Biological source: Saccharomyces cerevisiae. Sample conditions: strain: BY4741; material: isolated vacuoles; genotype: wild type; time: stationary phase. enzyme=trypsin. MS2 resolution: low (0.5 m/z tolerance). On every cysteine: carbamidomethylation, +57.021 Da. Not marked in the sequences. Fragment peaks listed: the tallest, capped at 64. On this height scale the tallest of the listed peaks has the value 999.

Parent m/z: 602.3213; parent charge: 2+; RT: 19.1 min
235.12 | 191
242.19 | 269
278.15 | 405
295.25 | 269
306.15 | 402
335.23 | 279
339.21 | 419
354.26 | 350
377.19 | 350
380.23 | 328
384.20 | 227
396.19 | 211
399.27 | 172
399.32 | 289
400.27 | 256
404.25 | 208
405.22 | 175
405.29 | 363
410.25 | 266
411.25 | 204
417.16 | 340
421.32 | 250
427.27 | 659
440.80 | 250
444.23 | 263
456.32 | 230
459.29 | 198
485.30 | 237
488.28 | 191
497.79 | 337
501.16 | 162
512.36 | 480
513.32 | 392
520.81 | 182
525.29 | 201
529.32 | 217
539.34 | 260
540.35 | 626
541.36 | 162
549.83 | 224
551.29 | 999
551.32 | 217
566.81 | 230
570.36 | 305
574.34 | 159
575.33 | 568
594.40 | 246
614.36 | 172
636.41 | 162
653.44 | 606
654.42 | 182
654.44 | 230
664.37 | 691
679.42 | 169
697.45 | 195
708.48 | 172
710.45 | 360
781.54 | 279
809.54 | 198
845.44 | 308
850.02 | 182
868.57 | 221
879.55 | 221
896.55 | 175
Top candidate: LGANAILGVSM[Oxidation]AA
Conf.: almost certain
Close rivals: n/a
Mods: oxidation on M11 | Precursor mass error: -4.0 ppm | Matched intensity: 34% | Bond coverage: 7 of 12 | Source protein: Enolase 2 (ENO2, P00925) | Location: 106-118 | Protein's organism: Saccharomyces cerevisiae | Termini: one end was not made by the enzyme | Order taken from the database: L1-A3, N4-A5, M11-A13
Annotation: {"y6": 551.29, "y7": 664.37, "b5": 427.27, "b6": 540.35, "b7": 653.44, "b4-NH3": 339.21, "b8": 710.45, "a5": 399.32, "b3": 242.19, "b5-NH3": 410.25, "b10-NH3": 879.55, "b9": 809.54, "b7 M+1": 654.42, "b10": 896.55, "b6 M+1": 541.36, "b7-NH3": 636.41}